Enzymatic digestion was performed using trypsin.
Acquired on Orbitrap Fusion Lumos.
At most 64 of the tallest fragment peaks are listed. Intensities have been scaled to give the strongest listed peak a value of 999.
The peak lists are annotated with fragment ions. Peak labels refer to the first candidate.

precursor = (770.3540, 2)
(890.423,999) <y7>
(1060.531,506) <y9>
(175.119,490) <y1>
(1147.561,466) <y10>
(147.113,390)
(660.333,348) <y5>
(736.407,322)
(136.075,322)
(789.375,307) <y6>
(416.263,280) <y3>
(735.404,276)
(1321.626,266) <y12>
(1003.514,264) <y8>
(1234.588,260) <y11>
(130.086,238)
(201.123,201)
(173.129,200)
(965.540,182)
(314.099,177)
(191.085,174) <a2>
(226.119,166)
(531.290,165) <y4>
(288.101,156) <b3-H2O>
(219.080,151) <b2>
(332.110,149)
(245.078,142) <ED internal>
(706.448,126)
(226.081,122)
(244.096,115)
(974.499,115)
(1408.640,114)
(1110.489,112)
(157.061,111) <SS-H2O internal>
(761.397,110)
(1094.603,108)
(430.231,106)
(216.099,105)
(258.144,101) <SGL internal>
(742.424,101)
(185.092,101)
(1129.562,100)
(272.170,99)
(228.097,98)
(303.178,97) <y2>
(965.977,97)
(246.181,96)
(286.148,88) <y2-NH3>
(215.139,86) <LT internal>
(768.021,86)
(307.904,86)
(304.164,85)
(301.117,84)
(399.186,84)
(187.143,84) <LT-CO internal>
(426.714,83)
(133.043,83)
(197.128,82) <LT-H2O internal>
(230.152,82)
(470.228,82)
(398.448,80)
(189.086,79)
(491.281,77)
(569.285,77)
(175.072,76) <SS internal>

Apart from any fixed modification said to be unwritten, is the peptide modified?
Modifications to report: none.

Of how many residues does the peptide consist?
It has 14 residues.

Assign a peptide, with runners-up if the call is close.
MSSSSGLTEEDLQR, very strong